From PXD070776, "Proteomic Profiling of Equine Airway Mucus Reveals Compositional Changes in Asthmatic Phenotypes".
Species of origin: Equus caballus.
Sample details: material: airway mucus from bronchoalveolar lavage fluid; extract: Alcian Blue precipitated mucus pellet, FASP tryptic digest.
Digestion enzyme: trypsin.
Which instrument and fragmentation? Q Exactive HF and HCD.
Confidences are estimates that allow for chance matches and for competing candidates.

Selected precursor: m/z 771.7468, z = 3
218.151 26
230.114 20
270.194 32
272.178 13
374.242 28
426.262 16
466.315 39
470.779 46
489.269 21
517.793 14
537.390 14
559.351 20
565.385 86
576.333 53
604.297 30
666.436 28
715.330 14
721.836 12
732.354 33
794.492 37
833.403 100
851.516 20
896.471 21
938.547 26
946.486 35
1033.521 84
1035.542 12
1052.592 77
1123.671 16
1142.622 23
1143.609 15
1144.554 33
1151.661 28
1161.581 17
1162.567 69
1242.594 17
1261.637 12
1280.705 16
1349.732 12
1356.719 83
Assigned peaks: y(2) +AK (218.151); y(4) +GV (374.242); y(5) +D (489.269); y(6) +D (604.297); y(7) +Q (732.354); y(8) +T (833.403); y(9) +L (946.486); y(10) +S (1033.521); y(11) +Q[Deamidated] (1162.567); y(12) +V (1261.637); b(2) +RI (270.194); b(4) +PV (466.315); b(5) +V (565.385); b(6) +T (666.436); b(7) +Q (794.492); b(8) +G (851.516); b(8)^2 (426.262); b(9) +S (938.547); b(10) +N (1052.592); b(11) +V (1151.661); b(11)^2 (576.333); b(12) +Q[Deamidated] (1280.705); y(7)-NH3 (715.330); y(11)-H2O (1144.554); b(10)-H2O^2 (517.793); b(13)-H2O (1349.732); a(5) (537.390); a(11) (1123.671); internal TQ (230.114)
Sequence: RIPVVTQGSNVQ[Deamidated]SLTQDDGVAK - highly likely; RIPVVTQGSNVQSLTQDDGVAK at M+1 - less likely
Modifications: deamidation on Q12 | Molecular formula: C97H165N29O36 | Calculated mass: 2312.1972 Da | Precursor mass error: +9.2 ppm | Intensity explained: 78% | Protein match: Complement C3 (C3, A0A9L0RG95) | Location: 459-480 | Organism: Equus caballus | Order taken from the database: R1-I2, P3-V4, G19-V20, A21-K22